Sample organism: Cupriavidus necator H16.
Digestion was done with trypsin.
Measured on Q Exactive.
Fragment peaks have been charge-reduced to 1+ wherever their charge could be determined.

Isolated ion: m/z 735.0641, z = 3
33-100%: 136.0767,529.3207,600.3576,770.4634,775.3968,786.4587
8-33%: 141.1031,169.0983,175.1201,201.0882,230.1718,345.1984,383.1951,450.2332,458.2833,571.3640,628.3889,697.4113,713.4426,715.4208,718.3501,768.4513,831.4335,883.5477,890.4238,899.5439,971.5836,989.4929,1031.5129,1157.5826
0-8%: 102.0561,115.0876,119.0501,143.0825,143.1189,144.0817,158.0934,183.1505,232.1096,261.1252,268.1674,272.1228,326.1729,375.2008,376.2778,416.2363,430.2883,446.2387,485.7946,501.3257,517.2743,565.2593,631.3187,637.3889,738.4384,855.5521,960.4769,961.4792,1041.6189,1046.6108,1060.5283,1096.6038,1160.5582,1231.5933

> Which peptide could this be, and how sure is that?
[+229.1629]-DIAALGIYPAVDPLDSTSR
Estimated confidence: 0.99

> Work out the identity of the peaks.
b6 770.46, y7 775.40, imm(Y) 136.08, b4 600.36, b3 529.32, y11 1157.58, b7 883.55, internal-PA 169.10, y4 450.23, b5 713.44, y1 175.12, internal-PA-CO 141.10, b1 345.20, internal-PAVD 383.20, b2 458.28, y8 890.42, whole tag 230.17, y9 989.49, a7 855.55, y10 1060.53, b8 1046.61, internal-PAV 268.17, internal-AA 143.08, internal-DPL 326.17, y5 565.26, a2 430.29, y1-NH3 158.09, internal-YP 261.13, a3 501.33, internal-AA-CO 115.09

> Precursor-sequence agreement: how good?
Error in ppm: -1.4 (calculated m/z 735.0651).

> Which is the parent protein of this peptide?
ATP synthase subunit beta (atpD, Q0K5M7), residues 331 to 349.

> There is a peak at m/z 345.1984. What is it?
The m/z 345.1984 peak is b1, meaning the first residue (D), charge 1+.

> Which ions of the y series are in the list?
y1, y4, y5, y7, y8, y9, y10 and y11.